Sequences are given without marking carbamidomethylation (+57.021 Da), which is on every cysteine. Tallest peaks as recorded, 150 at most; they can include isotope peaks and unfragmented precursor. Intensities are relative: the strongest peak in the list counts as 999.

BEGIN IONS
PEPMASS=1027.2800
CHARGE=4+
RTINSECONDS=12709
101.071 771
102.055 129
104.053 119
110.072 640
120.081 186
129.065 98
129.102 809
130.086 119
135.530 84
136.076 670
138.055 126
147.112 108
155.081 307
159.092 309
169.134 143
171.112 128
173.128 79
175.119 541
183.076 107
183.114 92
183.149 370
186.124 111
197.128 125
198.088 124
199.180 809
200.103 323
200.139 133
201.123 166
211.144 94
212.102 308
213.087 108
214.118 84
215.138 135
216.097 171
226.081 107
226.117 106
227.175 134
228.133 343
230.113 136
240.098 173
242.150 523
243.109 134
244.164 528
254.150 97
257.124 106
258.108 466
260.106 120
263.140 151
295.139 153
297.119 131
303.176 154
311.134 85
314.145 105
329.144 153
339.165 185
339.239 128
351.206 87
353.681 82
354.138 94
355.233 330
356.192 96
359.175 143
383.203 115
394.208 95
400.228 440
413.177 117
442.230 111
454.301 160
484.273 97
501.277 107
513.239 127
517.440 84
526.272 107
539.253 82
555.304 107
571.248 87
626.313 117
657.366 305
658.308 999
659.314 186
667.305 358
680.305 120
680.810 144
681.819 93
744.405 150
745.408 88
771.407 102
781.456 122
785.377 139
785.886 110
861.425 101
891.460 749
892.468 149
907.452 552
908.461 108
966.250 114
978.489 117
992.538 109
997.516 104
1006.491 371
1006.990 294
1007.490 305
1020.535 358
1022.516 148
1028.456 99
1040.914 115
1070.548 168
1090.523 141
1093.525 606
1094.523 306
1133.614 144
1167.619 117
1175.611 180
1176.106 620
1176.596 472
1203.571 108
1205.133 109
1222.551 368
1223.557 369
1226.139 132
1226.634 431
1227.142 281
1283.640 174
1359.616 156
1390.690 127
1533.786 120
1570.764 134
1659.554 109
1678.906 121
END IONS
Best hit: ILQEAQNLMALTN[Deamidated]VDTPLKGGLNTPLHESDFSGVTPQR
Match confidence: 50%
Next best: ILQEAQNLMALTNVDTPLKGGLNTPLHESDFSGVTPQR as its M+1 isotope, 15%; ILQEAQN[Deamidated]LMALTNVDTPLKGGLNTPLHESDFSGVTPQR, 15%; ILQEAQ[Deamidated]NLMALTNVDTPLKGGLNTPLHESDFSGVTPQR, 10%
From protein: Cell division cycle 5-like protein (CDC5L, Q99459) | Protein's organism: Homo sapiens | Precursor neutral mass: 4105.091 Da
Fragment ions (first sequence): 101.07 -> Q immonium | 102.06 -> E immonium | 104.05 -> M immonium | 110.07 -> H immonium | 120.08 -> F immonium | 175.12 -> y1 | 199.18 -> a2 | 227.18 -> b2 | 228.13 -> int GGL | 303.18 -> y2 | 311.13 -> int QEA-H2O | 314.15 -> int AQN | 329.14 -> int QEA | 339.24 -> int PLK | 354.14 -> int HES | 355.23 -> b3 | 356.19 -> int QNL | 359.18 -> int NLM | 383.20 -> y3-NH3 | 400.23 -> y3 | 442.23 -> int LQEA | 484.27 -> b4 | 501.28 -> y4 | 555.30 -> b5 | 657.37 -> y6 | 680.31 -> y12++ | 680.81 -> y12++ M+1 | 744.41 -> y7 | 745.41 -> y7 M+1 | 785.38 -> y14++ | 891.46 -> y8 | 892.47 -> y8 M+1 | 1006.49 -> y9 | 1007.49 -> y9 M+1 | 1022.52 -> y29+++ | 1070.55 -> y20++ | 1093.53 -> y10 | 1094.52 -> y10 M+1 | 1175.61 -> y22++ | 1222.55 -> y11 | 1223.56 -> y11 M+1 | 1226.14 -> y23++ | 1283.64 -> y24++ | 1359.62 -> y12 | 1390.69 -> y26++

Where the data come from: The sample derives from Homo sapiens. Recorded for this sample: material: fibroblast cells; treatment: interleukin 1-beta; extract: nuclear protein fraction; method: data-dependent LC-MS/MS, Q Exactive, label-free. Proteins were subjected to digestion with trypsin. Precursors were fragmented using HCD.